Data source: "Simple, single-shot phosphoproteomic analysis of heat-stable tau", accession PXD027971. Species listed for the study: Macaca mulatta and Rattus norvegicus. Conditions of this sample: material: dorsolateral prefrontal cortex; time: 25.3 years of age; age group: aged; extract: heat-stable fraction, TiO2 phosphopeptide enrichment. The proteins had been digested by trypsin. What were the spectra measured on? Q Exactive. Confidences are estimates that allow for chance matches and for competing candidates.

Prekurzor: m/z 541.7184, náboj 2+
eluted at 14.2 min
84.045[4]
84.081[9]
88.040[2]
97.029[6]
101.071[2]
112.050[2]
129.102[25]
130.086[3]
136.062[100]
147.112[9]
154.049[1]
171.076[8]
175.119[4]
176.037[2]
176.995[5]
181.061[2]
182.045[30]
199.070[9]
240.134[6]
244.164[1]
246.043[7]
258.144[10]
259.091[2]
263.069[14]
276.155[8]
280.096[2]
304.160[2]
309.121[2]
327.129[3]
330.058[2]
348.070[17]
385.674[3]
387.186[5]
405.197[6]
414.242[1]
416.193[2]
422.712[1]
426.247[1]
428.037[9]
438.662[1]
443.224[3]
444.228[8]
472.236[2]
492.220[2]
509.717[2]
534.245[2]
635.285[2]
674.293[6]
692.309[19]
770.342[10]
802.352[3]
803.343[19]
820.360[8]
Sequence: DM(+15.99)QGTEEEK (almost certain)
Elemental formula: C41H67N11O21S | Theoretical neutral mass: 1081.4234 Da | Precursor error: -1.0 ppm | Explained intensity: 41% | Backbone bonds with an ion: 7 of 8 | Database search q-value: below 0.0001 | Precursor neutral mass: 1081.422 Da | Order not fixed by the main ion series: D1-M2
Assignments: 84.045 [E-H2O immonium], 84.081 [K-NH3 immonium], 88.040 [a1], 101.071 [Q immonium], 129.102 [y1-H2O], 130.086 [y1-NH3], 147.112 [y1], 199.070 [b2-CH4SO], 258.144 [y2-H2O], 263.069 [b2], 276.155 [y2], 327.129 [b3-CH4SO], 387.186 [y3-H2O], 405.197 [y3], 509.717 [p-CH4SO^2], 534.245 [y4], 635.285 [y5], 674.293 [y6-H2O], 692.309 [y6], 802.352 [y7-H2O], 803.343 [y7-NH3], 820.360 [y7]